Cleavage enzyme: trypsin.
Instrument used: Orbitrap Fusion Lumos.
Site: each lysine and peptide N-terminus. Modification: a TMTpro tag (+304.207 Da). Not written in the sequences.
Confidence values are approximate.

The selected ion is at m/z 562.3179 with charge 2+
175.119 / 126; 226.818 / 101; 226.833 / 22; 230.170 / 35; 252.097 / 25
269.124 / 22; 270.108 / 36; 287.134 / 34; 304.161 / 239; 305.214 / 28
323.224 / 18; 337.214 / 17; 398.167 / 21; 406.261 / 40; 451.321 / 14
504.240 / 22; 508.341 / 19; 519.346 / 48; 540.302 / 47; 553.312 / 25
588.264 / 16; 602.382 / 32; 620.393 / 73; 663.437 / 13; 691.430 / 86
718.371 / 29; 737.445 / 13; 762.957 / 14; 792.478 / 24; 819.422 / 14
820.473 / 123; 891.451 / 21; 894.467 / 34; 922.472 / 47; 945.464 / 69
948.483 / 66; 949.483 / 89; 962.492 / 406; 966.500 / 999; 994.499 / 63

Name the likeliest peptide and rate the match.
TLTAEER, 99%

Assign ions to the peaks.
y1 +R 175.12, y2 +E 304.16, y4 +AE 504.24, y6 +LT 718.37, b1 +T 406.26, b2 +L 519.35, b3 +T 620.39, b4 +A 691.43, b5 +E 820.47, y2-NH3 287.13, y5-NH3 588.26, b3-H2O 602.38, a4 663.44, a5 792.48, precursor-H2O 2+ 553.31, intact tag 305.21